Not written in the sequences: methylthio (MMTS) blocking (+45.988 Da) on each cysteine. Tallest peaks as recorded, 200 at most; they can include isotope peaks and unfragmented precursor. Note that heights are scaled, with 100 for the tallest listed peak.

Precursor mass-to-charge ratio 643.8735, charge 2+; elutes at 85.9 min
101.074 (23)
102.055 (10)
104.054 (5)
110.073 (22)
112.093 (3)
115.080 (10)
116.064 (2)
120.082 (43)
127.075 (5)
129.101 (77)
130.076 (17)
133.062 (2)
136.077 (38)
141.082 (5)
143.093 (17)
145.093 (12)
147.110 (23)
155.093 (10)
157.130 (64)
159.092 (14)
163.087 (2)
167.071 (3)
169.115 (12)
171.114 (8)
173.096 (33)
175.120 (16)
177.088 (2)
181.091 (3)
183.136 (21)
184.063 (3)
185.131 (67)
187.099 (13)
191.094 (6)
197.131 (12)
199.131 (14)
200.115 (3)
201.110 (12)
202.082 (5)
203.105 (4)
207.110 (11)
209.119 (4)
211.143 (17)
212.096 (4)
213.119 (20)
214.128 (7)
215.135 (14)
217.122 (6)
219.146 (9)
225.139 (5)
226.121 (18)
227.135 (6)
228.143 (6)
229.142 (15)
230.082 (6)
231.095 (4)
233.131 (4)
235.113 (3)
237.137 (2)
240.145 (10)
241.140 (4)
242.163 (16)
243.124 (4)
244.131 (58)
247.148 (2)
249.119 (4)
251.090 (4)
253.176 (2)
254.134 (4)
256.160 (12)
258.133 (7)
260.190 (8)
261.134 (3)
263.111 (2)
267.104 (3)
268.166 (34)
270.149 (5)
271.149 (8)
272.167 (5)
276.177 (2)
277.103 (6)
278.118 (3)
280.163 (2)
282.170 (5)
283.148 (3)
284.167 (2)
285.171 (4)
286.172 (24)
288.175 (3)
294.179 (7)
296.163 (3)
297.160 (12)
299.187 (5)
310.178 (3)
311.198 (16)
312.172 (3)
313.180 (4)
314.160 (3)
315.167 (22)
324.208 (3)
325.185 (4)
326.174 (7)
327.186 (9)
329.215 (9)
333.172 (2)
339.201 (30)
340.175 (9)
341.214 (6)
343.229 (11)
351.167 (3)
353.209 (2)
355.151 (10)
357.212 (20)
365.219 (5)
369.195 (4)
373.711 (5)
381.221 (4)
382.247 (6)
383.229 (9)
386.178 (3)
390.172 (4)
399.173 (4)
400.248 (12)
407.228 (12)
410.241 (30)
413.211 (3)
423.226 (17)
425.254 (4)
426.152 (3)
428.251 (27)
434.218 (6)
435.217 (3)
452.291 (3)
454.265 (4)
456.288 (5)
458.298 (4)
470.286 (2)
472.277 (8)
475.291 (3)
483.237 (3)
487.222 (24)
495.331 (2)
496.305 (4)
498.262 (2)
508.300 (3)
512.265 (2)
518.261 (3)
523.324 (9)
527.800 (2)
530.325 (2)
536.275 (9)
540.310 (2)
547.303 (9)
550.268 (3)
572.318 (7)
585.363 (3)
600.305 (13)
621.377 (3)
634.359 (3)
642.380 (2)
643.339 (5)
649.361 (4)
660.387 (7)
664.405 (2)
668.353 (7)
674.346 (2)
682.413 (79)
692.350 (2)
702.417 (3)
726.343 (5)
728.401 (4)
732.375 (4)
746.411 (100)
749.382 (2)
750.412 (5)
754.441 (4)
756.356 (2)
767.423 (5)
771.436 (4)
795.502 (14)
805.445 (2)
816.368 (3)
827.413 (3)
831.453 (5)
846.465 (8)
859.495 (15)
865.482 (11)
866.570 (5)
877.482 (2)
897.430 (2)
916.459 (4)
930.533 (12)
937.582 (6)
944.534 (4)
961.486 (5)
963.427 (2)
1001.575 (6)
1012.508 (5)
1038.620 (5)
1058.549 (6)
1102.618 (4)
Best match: ALTAAIPLEM(ox)IK, probability 0.99
Chemical formula: C58H103N13O17S
Calculated mass: 1285.7316 Da
Matched intensity: 38%
Backbone bonds with an ion: 9 of 11
Residues the ladder does not order: A1-L2, M10-I11
Peak annotations: 102.055 [E immonium] | 104.054 [M immonium] | 129.101 [y_1-H2O] | 147.110 [y_1] | 185.131 [b_2] | 244.131 [internal TAA] | 268.166 [b_3-H2O] | 286.172 [b_3] | 339.201 [b_4-H2O] | 357.212 [b_4] | 373.711 [y_6 2+] | 390.172 [internal LEM(ox)] | 407.228 [y_3] | 410.241 [b_5-H2O] | 428.251 [b_5] | 472.277 [y_4-CH4SO] | 487.222 [internal PLEM(ox)] | 518.261 [y_4-H2O] | 523.324 [b_6-H2O] | 536.275 [y_4] | 585.363 [y_5-CH4SO] | 600.305 [internal PLEM(ox)I] | 649.361 [y_5] | 682.413 [y_6-CH4SO] | 728.401 [y_6-H2O] | 746.411 [y_6] | 795.502 [y_7-CH4SO] | 859.495 [y_7] | 930.533 [y_8] | 1001.575 [y_9] | 1038.620 [y_10-CH4SO] | 1102.618 [y_10]

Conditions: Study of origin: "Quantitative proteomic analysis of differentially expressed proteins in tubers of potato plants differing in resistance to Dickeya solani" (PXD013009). Taxonomy: Solanum tuberosum. Sample details: material: tuber tissue. Peptides were generated by digestion with trypsin. Which instrument? Q Exactive.